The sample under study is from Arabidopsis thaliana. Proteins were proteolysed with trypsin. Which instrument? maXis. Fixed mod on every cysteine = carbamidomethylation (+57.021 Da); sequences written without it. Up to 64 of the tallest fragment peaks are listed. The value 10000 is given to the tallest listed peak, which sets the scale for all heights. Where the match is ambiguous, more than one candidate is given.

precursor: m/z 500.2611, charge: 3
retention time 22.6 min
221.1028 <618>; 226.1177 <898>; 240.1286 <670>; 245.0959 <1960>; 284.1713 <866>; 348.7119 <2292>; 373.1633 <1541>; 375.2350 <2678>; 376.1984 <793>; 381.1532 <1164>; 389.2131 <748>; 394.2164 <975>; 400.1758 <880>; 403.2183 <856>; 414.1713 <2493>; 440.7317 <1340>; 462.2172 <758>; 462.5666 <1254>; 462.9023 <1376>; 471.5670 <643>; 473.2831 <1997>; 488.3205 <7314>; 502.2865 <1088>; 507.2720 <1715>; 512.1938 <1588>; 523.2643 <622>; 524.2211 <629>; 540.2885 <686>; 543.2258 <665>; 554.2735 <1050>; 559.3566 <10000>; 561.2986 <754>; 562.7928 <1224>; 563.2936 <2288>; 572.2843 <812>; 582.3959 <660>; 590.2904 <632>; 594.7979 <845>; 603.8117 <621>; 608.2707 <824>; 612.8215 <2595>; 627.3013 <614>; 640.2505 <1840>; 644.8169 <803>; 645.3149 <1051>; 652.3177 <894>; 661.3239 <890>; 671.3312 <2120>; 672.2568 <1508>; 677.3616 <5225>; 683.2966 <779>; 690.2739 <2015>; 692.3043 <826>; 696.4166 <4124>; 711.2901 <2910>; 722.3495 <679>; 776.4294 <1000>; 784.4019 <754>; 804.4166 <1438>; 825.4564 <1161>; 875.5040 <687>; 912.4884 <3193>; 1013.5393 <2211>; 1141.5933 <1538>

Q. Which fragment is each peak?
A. y3 (375.2350); y4 (488.3205); y5 (559.3566); y6 (696.4166); y6++ (348.7119); y7 (825.4564); y8 (912.4884); y9 (1013.5393); y9++ (507.2720); y10 (1141.5933); y11++ (644.8169); y12+++ (462.5666); y10-NH3++ (562.7928); y11-CH4SO++ (612.8215); int(PM(+15.99)QTSE) (690.2739); y12+++ M+1 (462.9023); y11++ M+1 (645.3149)

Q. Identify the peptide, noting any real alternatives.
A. IPM(+15.99)QTSEHALTVR (prob. 0.99)